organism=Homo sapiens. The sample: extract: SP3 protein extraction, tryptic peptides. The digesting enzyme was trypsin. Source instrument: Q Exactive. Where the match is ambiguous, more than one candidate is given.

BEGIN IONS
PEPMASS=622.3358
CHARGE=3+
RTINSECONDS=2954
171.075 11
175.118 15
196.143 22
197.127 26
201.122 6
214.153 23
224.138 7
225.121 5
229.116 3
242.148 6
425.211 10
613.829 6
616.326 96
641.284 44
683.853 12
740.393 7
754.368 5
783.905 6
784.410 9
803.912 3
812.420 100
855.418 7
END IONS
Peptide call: QLGSLQRLNTLSQ(deam)YSR (fairly high)
Modified residues: deamidation on Q13; Formula: C79H133N25O27; Precursor mass error: +2.8 ppm; Intensity explained: 84%; Bonds covered: 9 of 15; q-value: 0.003; Organism: Homo sapiens; Precursor neutral mass: 1863.986 Da; Order taken from the database: Q1-L2, Q6-N9, S12-Q13, Y14-S15
Peak annotations: 175.118 is y1 | 201.122 is SL internal | 214.153 is a2 | 224.138 is b2-H2O | 225.121 is b2-NH3 | 242.148 is b2 | 425.211 is y3 | 616.326 is prec-H2O^3 | 641.284 is y5 | 683.853 is y11^2 | 740.393 is y12^2 | 754.368 is y6 | 783.905 is y13^2 | 784.410 is y13^2+i | 803.912 is y14-NH3^2 | 812.420 is y14^2 | 855.418 is y7